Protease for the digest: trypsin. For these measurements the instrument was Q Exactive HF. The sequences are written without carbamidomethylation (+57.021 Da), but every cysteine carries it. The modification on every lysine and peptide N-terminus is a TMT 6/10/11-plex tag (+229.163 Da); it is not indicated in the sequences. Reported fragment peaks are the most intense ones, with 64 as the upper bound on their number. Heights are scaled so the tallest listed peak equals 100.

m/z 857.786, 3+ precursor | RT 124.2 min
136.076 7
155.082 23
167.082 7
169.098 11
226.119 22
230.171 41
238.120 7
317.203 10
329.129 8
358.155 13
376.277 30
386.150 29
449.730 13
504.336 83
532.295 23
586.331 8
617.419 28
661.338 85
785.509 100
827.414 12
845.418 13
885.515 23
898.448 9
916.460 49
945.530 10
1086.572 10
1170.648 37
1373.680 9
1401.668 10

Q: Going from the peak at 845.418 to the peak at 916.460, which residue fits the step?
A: They sit 71.042 apart, and that matches alanine (A) (residue mass 71.037).

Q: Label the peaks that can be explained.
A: 376.277 -> y1 | 504.336 -> y3 | 617.419 -> y4 | 785.509 -> y6 | 1170.648 -> y10 | 317.203 -> b1 | 532.295 -> b4 | 661.338 -> b5 | 845.418 -> b7 | 916.460 -> b8 | 1086.572 -> b10 | 827.414 -> b7-H2O | 898.448 -> b8-H2O | 155.082 -> int(PG) | 169.098 -> int(PA) | 226.119 -> int(PGA) | 329.129 -> int(ACP) | 386.150 -> int(PGAC) | 230.171 -> cleaved tag

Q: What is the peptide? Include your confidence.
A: SSGAEPSALGGGGGSPGACPALGAK (near certain)

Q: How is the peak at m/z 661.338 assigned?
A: m/z 661.338 represents b5, namely the first 5 residues (SSGAE), charge 1+.